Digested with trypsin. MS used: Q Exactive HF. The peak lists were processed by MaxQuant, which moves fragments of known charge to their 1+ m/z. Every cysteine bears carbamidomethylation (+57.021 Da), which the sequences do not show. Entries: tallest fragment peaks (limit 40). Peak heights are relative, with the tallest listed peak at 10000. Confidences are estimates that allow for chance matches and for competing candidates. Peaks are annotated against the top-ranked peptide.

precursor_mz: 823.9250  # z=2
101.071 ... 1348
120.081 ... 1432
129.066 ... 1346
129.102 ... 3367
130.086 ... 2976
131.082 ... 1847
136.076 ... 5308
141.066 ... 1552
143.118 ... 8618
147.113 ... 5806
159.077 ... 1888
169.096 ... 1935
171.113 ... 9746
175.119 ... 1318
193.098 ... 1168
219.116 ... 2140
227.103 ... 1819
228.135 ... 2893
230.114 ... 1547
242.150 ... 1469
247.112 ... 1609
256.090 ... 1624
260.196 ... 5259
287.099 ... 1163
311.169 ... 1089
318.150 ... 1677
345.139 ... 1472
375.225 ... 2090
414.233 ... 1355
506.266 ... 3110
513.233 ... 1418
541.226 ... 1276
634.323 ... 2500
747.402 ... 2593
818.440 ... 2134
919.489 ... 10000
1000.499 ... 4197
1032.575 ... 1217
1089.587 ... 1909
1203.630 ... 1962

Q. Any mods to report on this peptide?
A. The answer is no.

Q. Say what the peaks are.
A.
147.113: y1
260.196: y2
375.225: y3
506.266: y4
634.323: y5
747.402: y6
818.440: y7
919.489: y8
1032.575: y9
1089.587: y10
1203.630: y11
171.113: b2
228.135: b3
129.102: y1-H2O
130.086: y1-NH3
311.169: b4-H2O
541.226: b6-NH3
143.118: a2
129.066: int AG
131.082: int GT-CO
141.066: int GT-H2O
159.077: int GT
230.114: int AGT
242.150: int LQ
287.099: int DNG
345.139: int AGTD
414.233: int TALQ
101.071: immonium Q

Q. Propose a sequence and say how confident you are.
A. VAGTDNGITALQMDIK [secure, 99%]

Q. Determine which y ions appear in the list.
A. y1, y2, y3, y4, y5, y6, y7, y8, y9, y10 and y11.

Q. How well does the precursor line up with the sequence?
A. A theoretical m/z of 823.9245 puts the error at +0.6 ppm.

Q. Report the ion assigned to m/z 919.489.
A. The peak at m/z 919.489 comes from y8, that is, the last 8 residues (TALQMDIK), charge 1+.